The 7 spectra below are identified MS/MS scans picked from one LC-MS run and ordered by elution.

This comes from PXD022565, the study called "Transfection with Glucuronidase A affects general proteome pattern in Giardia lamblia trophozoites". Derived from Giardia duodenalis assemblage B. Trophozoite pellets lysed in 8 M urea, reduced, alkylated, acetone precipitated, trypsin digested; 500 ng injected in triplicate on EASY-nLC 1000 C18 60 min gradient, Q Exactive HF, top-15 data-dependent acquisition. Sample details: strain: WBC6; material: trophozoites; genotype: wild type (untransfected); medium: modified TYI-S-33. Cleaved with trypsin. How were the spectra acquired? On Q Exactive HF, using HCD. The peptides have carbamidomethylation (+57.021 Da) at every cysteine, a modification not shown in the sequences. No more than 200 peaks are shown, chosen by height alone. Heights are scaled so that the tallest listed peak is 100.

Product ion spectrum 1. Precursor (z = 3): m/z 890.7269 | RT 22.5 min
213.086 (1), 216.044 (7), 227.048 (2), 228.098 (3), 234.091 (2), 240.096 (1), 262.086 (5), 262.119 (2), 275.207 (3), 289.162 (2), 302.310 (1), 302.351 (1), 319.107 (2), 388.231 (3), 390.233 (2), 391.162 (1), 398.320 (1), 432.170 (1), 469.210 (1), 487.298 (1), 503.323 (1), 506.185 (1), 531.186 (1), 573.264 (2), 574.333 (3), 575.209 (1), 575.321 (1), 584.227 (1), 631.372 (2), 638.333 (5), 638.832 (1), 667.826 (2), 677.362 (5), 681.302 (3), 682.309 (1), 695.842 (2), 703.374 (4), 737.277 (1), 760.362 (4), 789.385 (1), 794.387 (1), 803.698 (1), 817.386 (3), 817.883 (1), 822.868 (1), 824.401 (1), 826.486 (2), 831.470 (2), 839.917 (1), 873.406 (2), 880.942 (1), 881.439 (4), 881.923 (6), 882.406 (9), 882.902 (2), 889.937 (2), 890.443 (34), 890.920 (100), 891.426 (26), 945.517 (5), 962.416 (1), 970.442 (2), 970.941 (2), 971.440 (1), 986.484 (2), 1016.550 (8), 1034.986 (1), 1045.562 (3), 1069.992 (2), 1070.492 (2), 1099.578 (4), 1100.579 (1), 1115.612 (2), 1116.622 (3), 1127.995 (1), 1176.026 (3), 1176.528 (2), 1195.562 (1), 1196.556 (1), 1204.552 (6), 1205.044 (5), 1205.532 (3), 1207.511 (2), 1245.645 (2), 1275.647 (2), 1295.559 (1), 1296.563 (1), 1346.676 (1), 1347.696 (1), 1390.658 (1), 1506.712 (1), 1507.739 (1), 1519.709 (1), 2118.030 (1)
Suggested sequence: TCGPDAQTCTACTEASNNVQIDKK as its M+1 isotope - high, 99%
Explained peaks: a2 234.091; b2 262.086; y2 275.207; b3 319.107; y3 390.233; y4 503.323; b5 531.186; y5 631.372; y14^2+ 789.385; y7-18 826.486; y15^2+ 839.917; y17^2+ 970.442; y17^2+ M+1 970.941; y17^2+ M+2 971.440; y9 1045.562; y19^2+ 1069.992; y19^2+ M+1 1070.492; y10-17 1099.578; y10-17 M+1 1100.579; y10 1116.622; y21^2+ 1176.026; y21^2+ M+1 1176.528; y22-18^2+ 1195.562; y22^2+ 1204.552; y22^2+ M+1 1205.044; y11 1245.645; y12 1346.676; y13 1506.712

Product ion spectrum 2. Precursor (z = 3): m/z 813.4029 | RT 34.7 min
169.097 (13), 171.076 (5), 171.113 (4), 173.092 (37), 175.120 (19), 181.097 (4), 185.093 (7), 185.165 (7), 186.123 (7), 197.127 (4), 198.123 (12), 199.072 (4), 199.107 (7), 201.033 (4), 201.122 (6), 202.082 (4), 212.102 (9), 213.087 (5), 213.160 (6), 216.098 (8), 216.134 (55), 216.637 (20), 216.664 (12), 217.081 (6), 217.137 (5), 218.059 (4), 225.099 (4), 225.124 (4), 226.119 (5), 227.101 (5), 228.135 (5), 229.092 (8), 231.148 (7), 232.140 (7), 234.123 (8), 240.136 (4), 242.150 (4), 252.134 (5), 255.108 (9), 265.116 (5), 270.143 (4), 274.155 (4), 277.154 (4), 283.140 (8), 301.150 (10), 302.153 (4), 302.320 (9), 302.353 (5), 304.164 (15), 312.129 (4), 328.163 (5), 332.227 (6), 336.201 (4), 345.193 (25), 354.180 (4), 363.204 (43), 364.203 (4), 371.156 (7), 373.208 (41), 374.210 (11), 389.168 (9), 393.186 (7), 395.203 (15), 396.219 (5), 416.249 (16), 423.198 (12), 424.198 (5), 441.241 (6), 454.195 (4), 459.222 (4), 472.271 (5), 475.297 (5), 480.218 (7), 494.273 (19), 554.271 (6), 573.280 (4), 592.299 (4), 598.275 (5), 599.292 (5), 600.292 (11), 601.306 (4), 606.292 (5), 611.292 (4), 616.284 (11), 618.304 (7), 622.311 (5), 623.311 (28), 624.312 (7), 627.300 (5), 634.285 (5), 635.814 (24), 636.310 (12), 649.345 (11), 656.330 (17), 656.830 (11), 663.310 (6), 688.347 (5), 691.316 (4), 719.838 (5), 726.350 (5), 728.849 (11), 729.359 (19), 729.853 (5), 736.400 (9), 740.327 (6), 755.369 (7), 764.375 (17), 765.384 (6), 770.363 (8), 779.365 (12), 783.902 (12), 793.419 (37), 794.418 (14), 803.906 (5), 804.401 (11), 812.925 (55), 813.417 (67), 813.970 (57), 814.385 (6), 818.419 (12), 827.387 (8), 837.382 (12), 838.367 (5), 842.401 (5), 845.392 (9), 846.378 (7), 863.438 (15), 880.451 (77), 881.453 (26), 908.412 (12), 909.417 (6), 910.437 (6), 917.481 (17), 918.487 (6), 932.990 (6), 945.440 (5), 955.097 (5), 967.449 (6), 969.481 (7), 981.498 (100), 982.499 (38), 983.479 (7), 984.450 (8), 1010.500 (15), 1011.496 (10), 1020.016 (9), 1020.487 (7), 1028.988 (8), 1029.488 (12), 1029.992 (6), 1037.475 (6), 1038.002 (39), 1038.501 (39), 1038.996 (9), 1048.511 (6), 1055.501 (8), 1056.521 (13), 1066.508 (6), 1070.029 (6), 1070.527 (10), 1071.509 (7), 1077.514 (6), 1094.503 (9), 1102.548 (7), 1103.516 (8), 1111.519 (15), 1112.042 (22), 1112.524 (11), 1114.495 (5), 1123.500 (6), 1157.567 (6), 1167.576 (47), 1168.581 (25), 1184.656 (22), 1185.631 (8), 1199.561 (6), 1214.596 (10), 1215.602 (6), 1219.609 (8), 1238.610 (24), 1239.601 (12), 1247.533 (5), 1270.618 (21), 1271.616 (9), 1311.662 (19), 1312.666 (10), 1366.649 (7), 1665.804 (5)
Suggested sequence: SKFPGTHSTQQAWTSGIEVYGR as its M+1 isotope - high, 99%
Explained peaks: int GI 171.113; y1 175.120; b2-18 198.123; b2-17 199.107; b2 216.134; int HS 225.099; y2 232.140; b6-17^2+ 301.150; int QQA 328.163; b3-18 345.193; b3 363.204; b3 M+1 364.203; int PGTH 393.186; y3 395.203; int PGTHS 480.218; y4 494.273; b11^2+ 600.292; b6-17 601.306; y5-17 606.292; y11-17^2+ 611.292; y5 623.311; y5 M+1 624.312; b12-17^2+ 627.300; b12^2+ 635.814; b12^2+ M+1 636.310; b13-18^2+ 719.838; b13^2+ 728.849; y6 736.400; b7 755.369; b14-18^2+ 770.363; b14^2+ 779.365; y7 793.419; y7 M+1 794.418; b8 842.401; y8-17 863.438; y8 880.451; y8 M+1 881.453; y16^2+ 910.437; y9 981.498; y9 M+1 982.499; y19-18^2+ 1028.988; y19-17^2+ 1029.488; y19-17^2+ M+1 1029.992; y19^2+ 1038.002; y19^2+ M+1 1038.501; y19^2+ M+2 1038.996; b10 1071.509; b20-18^2+ 1094.503; y20-18^2+ 1102.548; b20^2+ 1103.516; y20^2+ 1111.519; y10 1167.576; y10 M+1 1168.581; b11 1199.561; y11 1238.610; b12 1270.618; b12 M+1 1271.616; y12 1366.649; y15-17 1665.804

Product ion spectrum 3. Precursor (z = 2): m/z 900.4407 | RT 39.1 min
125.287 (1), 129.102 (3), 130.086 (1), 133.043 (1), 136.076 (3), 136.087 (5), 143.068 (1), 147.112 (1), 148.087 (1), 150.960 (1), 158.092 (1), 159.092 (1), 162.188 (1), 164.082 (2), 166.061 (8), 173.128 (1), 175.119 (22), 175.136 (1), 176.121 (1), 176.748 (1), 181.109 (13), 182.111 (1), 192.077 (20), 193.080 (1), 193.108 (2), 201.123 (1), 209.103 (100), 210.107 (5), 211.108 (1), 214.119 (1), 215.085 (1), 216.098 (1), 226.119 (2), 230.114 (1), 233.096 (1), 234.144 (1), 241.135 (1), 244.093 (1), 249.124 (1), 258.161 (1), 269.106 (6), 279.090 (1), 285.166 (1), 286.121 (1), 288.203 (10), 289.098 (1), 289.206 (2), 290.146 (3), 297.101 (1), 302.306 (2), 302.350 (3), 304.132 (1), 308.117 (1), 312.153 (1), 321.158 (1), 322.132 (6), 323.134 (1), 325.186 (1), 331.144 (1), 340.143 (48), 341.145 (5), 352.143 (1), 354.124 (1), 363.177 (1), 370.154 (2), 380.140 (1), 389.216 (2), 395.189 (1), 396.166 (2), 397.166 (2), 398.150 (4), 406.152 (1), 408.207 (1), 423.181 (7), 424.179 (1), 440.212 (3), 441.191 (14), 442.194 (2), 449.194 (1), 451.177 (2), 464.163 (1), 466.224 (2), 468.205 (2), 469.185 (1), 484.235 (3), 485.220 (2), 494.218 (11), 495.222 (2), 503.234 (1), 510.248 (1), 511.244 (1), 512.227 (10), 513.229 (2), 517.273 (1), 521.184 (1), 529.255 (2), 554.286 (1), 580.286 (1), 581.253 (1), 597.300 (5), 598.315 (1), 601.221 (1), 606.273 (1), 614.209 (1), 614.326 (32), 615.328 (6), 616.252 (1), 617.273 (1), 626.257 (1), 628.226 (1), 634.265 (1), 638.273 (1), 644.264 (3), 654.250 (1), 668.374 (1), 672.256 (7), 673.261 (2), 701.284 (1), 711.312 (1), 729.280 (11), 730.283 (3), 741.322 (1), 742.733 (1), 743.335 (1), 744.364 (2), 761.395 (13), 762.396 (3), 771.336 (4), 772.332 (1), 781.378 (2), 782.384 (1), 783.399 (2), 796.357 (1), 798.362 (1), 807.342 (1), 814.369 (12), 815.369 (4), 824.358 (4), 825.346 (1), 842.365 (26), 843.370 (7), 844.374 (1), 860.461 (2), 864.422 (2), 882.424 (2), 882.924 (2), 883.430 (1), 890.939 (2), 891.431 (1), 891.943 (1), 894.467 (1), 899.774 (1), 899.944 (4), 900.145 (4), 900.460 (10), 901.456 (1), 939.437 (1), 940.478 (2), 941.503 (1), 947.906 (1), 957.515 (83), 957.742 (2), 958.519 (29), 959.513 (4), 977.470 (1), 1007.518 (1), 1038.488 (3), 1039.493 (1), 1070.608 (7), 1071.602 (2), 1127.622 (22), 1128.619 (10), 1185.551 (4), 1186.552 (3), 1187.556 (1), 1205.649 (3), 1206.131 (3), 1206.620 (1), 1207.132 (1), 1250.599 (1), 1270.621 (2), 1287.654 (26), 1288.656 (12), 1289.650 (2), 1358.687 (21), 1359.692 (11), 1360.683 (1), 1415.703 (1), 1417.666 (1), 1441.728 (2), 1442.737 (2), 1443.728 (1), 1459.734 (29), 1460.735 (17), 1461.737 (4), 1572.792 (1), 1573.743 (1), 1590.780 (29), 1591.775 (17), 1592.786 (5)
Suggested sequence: AHMTACGLPVFPQVDR as its M+1 isotope - high, 99%
Explained peaks: imm. C(cam) 133.043; y1-17 158.092; y1 175.119; y1 M+1 176.121; a2 181.109; a2 M+1 182.111; b2 209.103; b2 M+1 210.107; b2 M+2 211.108; int MT-18 215.085; int PQ 226.119; int MT 233.096; int HM 269.106; int MTA-18 286.121; int ACG 289.098; y2 290.146; int MTA 304.132; a3 312.153; b3-18 322.132; b3-18 M+1 323.134; int PQV 325.186; int CGL 331.144; b3 340.143; b3 M+1 341.145; int HMT-18 352.143; int HMT 370.154; y3 389.216; b4-18 423.181; int PQVD 440.212; b4 441.191; b4 M+1 442.194; int MTAC 464.163; a5 484.235; b5-18 494.218; b5-18 M+1 495.222; b5 512.227; b5 M+1 513.229; y4 517.273; y5-17 597.300; y5 614.326; y5 M+1 615.328; a6 644.264; b6-18 654.250; int PVFPQV 668.374; b6 672.256; b6 M+1 673.261; a7 701.284; b7 729.280; b7 M+1 730.283; y6-17 744.364; y6 761.395; y6 M+1 762.396; a8 814.369; a8 M+1 815.369; b8-18 824.358; b8 842.365; b8 M+1 843.370; b8 M+2 844.374; y7 860.461; y15^2+ 864.422; precursor-18^2+ 890.939; precursor^2+ 899.944; y8 957.515; y8 M+1 958.519; b10 1038.488; b10 M+1 1039.493; y9 1070.608; y9 M+1 1071.602; y10 1127.622; y10 M+1 1128.619; b11 1185.551; b11 M+1 1186.552; b11 M+2 1187.556; y11-17 1270.621; y11 1287.654; y11 M+1 1288.656; y11 M+2 1289.650; y12 1358.687; y12 M+1 1359.692; y12 M+2 1360.683; y13-18 1441.728; y13-18 M+1 1442.737; y13-18 M+2 1443.728; y13 1459.734; y13 M+1 1460.735; y13 M+2 1461.737; y14-17 1573.743; y14 1590.780; y14 M+1 1591.775; y14 M+2 1592.786

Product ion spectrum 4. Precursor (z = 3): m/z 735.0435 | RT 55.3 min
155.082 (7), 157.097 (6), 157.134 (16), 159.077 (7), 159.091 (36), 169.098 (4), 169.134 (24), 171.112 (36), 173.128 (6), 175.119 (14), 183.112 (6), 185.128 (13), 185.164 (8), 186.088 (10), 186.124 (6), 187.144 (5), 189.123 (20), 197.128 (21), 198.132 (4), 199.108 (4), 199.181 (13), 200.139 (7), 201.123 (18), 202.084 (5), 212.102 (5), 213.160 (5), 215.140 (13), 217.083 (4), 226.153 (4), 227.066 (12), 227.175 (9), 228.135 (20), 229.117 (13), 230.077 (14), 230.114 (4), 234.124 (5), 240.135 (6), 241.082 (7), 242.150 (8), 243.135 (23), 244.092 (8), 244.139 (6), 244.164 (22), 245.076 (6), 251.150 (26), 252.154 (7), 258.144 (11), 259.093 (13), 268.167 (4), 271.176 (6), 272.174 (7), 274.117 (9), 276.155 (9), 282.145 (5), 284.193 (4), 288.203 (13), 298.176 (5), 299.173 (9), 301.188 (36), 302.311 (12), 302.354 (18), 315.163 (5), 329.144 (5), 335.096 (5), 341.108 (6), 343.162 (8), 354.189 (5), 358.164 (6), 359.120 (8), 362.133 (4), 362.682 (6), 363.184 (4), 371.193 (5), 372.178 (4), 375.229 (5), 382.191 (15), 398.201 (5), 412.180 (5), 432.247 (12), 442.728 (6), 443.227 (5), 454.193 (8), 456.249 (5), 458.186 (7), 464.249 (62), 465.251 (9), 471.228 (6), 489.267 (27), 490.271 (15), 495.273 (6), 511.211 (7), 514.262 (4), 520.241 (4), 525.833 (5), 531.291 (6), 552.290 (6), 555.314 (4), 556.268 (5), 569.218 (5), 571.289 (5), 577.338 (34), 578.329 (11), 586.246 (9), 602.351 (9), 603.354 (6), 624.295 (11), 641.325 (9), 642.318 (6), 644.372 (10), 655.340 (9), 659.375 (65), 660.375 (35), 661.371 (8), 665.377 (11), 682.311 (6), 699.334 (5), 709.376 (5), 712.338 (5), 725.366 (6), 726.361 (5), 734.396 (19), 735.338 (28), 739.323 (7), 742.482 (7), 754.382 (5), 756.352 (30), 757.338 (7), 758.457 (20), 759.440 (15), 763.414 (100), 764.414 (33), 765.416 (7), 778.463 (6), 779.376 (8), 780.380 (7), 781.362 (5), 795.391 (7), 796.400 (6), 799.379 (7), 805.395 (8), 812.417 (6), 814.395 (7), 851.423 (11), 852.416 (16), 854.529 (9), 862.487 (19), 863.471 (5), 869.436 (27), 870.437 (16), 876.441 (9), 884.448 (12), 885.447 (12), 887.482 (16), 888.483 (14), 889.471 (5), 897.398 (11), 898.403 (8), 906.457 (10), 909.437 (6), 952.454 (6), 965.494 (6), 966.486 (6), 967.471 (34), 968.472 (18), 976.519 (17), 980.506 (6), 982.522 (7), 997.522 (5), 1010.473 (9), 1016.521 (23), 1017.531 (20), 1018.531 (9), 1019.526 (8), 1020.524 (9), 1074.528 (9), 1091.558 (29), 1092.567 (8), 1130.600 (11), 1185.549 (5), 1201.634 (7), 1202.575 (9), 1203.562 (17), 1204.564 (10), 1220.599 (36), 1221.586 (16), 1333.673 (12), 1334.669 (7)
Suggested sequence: AVGADNLDLIEDNVWIYGPK as its M+1 isotope - high, 99%
Explained peaks: int GP 155.082; int VG 157.097; imm. W 159.091; b2 171.112; int LI-28 199.181; a3 200.139; int LD-28 201.123; int DN-28 202.084; int IE-28 215.140; int ED-28 217.083; y2-18 226.153; int ED-18 227.066; int LI 227.175; b3 228.135; int LD 229.117; int DN 230.077; int IE 243.135; int GAD 244.092; int IE M+1 244.139; y2 244.164; int ED 245.076; a4 271.176; b4 299.173; y3 301.188; int DNV 329.144; int EDN-18 341.108; int DNL 343.162; int EDN 359.120; int NLDL 456.249; int DNLD 458.186; y4 464.249; y4 M+1 465.251; b6-17 511.211; y5 577.338; b7-17 624.295; b7 641.325; b8-17 739.323; b8 756.352; y6 763.414; y6 M+1 764.414; y6 M+2 765.416; b9-18 851.423; b9-17 852.416; y7 862.487; b9 869.436; b9 M+1 870.437; b10-17 965.494; y8 976.519; b10 982.522; y18^2+ 1016.521; y9-17 1074.528; y9 1091.558; y9 M+1 1092.567; y10-18 1202.575; y10-17 1203.562; y10-17 M+1 1204.564; y10 1220.599; y11 1333.673; y11 M+1 1334.669

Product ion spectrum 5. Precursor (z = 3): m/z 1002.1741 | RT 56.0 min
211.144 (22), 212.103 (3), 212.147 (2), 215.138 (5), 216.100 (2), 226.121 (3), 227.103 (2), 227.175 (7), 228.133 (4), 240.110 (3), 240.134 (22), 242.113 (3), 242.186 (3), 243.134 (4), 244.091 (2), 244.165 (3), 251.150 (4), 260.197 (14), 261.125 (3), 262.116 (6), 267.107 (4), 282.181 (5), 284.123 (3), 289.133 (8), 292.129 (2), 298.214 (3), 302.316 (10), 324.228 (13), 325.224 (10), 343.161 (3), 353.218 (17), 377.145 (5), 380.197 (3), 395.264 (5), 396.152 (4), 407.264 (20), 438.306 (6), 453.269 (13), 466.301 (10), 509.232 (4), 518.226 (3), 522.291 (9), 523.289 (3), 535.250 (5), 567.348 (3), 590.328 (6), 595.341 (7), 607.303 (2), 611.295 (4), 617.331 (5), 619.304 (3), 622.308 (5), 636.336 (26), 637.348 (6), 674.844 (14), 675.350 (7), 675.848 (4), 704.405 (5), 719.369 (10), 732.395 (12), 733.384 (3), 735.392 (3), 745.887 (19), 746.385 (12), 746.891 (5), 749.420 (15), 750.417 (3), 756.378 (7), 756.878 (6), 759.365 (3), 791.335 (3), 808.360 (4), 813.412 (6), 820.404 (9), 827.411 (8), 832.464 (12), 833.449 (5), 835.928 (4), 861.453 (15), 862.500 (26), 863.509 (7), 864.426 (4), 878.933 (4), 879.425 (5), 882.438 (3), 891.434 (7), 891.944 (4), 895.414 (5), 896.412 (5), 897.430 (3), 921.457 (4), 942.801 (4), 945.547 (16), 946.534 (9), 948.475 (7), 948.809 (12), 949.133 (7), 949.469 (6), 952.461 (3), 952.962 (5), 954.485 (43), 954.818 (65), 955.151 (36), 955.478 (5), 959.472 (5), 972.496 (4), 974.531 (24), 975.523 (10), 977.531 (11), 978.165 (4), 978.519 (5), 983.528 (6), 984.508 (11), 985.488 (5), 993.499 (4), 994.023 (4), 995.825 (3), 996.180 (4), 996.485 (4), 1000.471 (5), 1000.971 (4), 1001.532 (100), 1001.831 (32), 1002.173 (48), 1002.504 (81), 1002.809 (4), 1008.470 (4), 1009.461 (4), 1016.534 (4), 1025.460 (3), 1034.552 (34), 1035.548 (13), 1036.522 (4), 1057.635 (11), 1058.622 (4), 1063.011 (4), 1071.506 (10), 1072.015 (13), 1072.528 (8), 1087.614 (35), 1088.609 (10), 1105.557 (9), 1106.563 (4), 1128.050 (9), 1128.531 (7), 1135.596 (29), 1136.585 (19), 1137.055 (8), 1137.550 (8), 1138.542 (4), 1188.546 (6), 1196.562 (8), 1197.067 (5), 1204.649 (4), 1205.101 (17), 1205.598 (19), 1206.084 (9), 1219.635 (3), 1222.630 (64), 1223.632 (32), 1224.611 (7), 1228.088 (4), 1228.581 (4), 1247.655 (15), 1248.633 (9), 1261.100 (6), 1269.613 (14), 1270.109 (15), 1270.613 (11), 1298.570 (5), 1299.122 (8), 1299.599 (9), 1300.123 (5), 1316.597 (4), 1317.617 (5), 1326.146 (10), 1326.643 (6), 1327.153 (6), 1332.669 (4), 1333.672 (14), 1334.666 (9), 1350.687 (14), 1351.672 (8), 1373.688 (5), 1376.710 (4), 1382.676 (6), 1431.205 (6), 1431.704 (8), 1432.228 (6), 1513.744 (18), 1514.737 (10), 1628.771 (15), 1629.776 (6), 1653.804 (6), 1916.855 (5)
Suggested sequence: AAPLLEHELLCKDYQSTGDLINDFLK as its M+1 isotope - high, 99%
Explained peaks: int PL 211.144; int PL M+1 212.147; int LE-28 215.138; int LL 227.175; int IN 228.133; b3 240.134; y2-18 242.186; int LE 243.134; y2 260.197; int EH 267.107; int APL 282.181; int CK 289.133; int YQ 292.129; int PLL 324.228; a4 325.224; int IND 343.161; b4 353.218; int NDF 377.145; int APLL 395.264; int EHE 396.152; y3 407.264; a5 438.306; int PLLE 453.269; b5 466.301; int LEHE 509.232; y4 522.291; y4 M+1 523.289; int KDYQ 535.250; a6 567.348; int PLLEH 590.328; b6 595.341; y5-17 619.304; y5 636.336; a7 704.405; int PLLEHE 719.369; b7 732.395; b13^2+ 745.887; b13^2+ M+1 746.385; b13^2+ M+2 746.891; y6 749.420; y6 M+1 750.417; b14^2+ 827.411; a8 833.449; b8 861.453; y7 862.500; y7 M+1 863.509; y15^2+ 878.933; b15-18^2+ 882.438; b15^2+ 891.434; b15^2+ M+1 891.944; a9 946.534; y24^3+ 954.485; y24^3+ M+1 954.818; y24^3+ M+2 955.151; y24^3+ M+3 955.478; b9 974.531; y8 977.531; y25^3+ 978.165; b17^2+ 985.488; precursor-18^3+ 995.825; precursor-17^3+ 996.180; y9-18 1016.534; y9 1034.552; y9 M+1 1035.548; b19-17^2+ 1063.011; b19^2+ 1071.506; b19^2+ M+1 1072.015; b10 1087.614; b10 M+1 1088.609; b20^2+ 1128.050; y10 1135.596; y20-17^2+ 1196.562; y20-17^2+ M+1 1197.067; y20^2+ 1205.101; y20^2+ M+1 1205.598; y11 1222.630; y11 M+1 1223.632; b11 1247.655; y21-17^2+ 1261.100; y21^2+ 1269.613; y21^2+ M+1 1270.109; y21^2+ M+2 1270.613; b23^2+ 1299.122; y22-17^2+ 1317.617; y22^2+ 1326.146; y22^2+ M+1 1326.643; y22^2+ M+2 1327.153; y12-18 1332.669; y12-17 1333.672; y12-17 M+1 1334.666; y12 1350.687; y23-18^2+ 1373.688; y23^2+ 1382.676; y24^2+ 1431.205; y24^2+ M+1 1431.704; y13 1513.744; y13 M+1 1514.737; y14 1628.771; y14 M+1 1629.776; b14 1653.804

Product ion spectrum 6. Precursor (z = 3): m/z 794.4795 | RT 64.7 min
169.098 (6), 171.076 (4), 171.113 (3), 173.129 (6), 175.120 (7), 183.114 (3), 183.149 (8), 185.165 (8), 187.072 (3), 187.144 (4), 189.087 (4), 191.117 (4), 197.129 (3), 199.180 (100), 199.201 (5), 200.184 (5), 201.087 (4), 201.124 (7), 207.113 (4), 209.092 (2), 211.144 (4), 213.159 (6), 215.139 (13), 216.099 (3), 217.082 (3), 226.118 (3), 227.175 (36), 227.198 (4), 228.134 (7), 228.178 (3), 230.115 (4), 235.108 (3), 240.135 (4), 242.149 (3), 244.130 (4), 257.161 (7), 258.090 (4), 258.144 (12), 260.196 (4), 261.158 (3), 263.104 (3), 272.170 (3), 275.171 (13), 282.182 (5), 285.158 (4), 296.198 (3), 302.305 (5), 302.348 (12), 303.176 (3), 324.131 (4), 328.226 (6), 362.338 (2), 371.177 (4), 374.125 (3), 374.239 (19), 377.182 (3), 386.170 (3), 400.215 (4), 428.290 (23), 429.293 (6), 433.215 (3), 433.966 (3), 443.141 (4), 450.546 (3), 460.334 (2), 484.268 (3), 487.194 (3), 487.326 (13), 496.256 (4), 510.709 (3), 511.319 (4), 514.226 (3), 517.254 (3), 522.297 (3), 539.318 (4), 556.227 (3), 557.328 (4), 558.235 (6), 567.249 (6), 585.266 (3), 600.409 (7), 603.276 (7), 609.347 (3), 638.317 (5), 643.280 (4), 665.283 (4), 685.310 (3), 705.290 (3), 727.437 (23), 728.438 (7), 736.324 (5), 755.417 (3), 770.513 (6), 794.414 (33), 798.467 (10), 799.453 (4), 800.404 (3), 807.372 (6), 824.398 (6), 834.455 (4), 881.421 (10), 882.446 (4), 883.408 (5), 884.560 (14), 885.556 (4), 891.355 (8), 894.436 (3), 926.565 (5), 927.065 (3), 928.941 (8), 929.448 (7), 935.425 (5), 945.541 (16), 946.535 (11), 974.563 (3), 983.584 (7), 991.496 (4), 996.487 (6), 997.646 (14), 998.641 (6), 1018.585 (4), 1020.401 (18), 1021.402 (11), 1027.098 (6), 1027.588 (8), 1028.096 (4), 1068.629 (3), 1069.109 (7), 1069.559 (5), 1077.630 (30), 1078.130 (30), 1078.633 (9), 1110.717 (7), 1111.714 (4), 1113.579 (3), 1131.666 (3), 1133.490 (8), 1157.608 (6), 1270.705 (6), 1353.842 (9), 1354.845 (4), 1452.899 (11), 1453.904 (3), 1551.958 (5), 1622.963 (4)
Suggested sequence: IITSNTQAVVDKIINGLLIVQK as its M+1 isotope - high, 99%
Explained peaks: int TS-18 171.076; int AV 171.113; int IV-28 185.165; int IT-28 187.144; int TS 189.087; int IT-18 197.129; a2 199.180; a2 M+1 200.184; int IV 213.159; int IT 215.139; int NT 216.099; b2 227.175; int IN 228.134; b2 M+1 228.178; int TQ 230.115; int DK 244.130; y2-18 257.161; y2-17 258.144; y2 275.171; b3 328.226; y3 374.239; y4 487.326; y5 600.409; y7 770.513; b16^2+ 834.455; y8 884.560; y8 M+1 885.556; y17^2+ 926.565; y17^2+ M+1 927.065; y18-18^2+ 974.563; y18^2+ 983.584; y9 997.646; y9 M+1 998.641; y19-17^2+ 1018.585; y19^2+ 1027.098; y20-18^2+ 1068.629; y20-17^2+ 1069.109; y20^2+ 1077.630; y20^2+ M+1 1078.130; y20^2+ M+2 1078.633; y10 1110.717; y10 M+1 1111.714; b12 1270.705; y12 1353.842; y12 M+1 1354.845; y13 1452.899; y13 M+1 1453.904; y14 1551.958

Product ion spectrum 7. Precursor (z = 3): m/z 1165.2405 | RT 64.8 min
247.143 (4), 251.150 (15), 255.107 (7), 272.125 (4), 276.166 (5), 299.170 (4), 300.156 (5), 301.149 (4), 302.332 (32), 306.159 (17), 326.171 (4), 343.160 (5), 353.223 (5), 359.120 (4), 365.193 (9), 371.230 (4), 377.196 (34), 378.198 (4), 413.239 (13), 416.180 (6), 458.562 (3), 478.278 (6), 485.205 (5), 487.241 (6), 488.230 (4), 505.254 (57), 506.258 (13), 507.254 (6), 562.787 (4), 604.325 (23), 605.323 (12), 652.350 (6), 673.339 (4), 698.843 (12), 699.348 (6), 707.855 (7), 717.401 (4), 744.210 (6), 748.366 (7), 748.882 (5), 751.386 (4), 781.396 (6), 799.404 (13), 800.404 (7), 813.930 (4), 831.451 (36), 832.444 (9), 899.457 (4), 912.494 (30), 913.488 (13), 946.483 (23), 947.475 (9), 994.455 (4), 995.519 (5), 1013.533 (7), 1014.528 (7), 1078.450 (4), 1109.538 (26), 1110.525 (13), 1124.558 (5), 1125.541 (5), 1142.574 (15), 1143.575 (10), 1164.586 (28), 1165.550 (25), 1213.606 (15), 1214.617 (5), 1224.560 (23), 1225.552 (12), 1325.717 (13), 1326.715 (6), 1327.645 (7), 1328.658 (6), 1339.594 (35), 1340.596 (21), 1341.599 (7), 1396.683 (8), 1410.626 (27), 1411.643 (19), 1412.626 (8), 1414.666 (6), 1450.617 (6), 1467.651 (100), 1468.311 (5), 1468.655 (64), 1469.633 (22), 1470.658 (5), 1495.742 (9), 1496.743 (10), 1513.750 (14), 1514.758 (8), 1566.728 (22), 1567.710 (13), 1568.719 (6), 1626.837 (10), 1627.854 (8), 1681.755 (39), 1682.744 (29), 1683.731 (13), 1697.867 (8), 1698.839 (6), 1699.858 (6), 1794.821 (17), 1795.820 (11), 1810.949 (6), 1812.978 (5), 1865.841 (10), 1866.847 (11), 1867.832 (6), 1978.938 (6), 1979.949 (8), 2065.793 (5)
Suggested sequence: LHNLSSFITEANSVLAIDVGADDYDNLVQAMR as its M+2 isotope - high, 99%
Explained peaks: b2 251.150; int DVG 272.125; int VQA 299.170; int AID 300.156; int NSV 301.149; y2 306.159; int DNL 343.160; int GADD 359.120; b3 365.193; int SVLA 371.230; y3 377.196; y3 M+1 378.198; int LAID 413.239; int TEAN 416.180; b4 478.278; y4-18 487.241; y4-17 488.230; y4 505.254; y4 M+1 506.258; b10-18^2+ 562.787; y5 604.325; b6 652.350; b13-18^2+ 698.843; b13-18^2+ M+1 699.348; b13^2+ 707.855; y6 717.401; b14-18^2+ 748.366; b14-17^2+ 748.882; b7-18 781.396; b7 799.404; b7 M+1 800.404; b15^2+ 813.930; y7 831.451; b8 912.494; y8 946.483; b9-18 995.519; b9 1013.533; b9 M+1 1014.528; y9 1109.538; b10-18 1124.558; b10-17 1125.541; b10 1142.574; b10 M+1 1143.575; b11 1213.606; b11 M+1 1214.617; y10 1224.560; b12 1327.645; b12 M+1 1328.658; y11 1339.594; y11 M+1 1340.596; y11 M+2 1341.599; b13-18 1396.683; y12 1410.626; b13 1414.666; y13-17 1450.617; y13 1467.651; y13 M+1 1468.655; b14-18 1495.742; b14-17 1496.743; b14 1513.750; b14 M+1 1514.758; y14 1566.728; b15 1626.837; b15 M+1 1627.854; y15 1681.755; y15 M+1 1682.744; b16 1697.867; y16 1794.821; y16 M+1 1795.820; b17 1810.949; y17 1865.841; y17 M+1 1866.847; y18 1978.938; y18 M+1 1979.949